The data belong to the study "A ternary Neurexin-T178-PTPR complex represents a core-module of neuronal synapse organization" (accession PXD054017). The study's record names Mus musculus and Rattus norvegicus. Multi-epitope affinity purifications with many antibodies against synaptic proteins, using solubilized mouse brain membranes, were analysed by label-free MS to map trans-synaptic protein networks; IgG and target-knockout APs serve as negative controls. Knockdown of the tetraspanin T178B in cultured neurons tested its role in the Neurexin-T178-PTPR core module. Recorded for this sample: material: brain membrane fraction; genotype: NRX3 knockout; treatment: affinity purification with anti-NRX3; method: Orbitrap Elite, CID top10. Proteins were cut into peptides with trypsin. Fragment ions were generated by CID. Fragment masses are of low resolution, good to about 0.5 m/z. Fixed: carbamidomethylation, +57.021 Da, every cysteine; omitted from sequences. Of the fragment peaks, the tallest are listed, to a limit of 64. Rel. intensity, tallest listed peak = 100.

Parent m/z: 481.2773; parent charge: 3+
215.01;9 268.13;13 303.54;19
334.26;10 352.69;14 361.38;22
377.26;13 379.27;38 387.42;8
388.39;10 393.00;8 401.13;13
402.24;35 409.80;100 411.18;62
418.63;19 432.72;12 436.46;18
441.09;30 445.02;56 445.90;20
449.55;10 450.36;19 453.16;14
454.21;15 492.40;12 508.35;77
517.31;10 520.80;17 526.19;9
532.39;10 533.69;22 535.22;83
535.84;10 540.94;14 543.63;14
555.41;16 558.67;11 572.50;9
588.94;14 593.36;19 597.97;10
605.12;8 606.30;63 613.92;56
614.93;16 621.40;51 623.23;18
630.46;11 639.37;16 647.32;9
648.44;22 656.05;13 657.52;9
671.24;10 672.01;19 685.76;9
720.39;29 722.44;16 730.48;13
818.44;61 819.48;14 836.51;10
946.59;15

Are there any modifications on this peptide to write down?
Modifications to report: none.

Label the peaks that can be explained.
508.35: y4+, 621.40: y5+, 722.44: y6+, 836.51: y7+, 454.21: y8++, 379.27: b4+, 535.22: b6+, 268.13: b6++, 606.30: b7+, 720.39: b8+, 411.18: b9++, 597.97: b12++, 648.44: b13++, 517.31: b6-H2O+, 402.24: b9-H2O++, 532.39: y10++ or b11-H2O++

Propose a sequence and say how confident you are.
HGLAVGANTIFLTK (high, 99%)

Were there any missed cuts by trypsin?
No missed sites.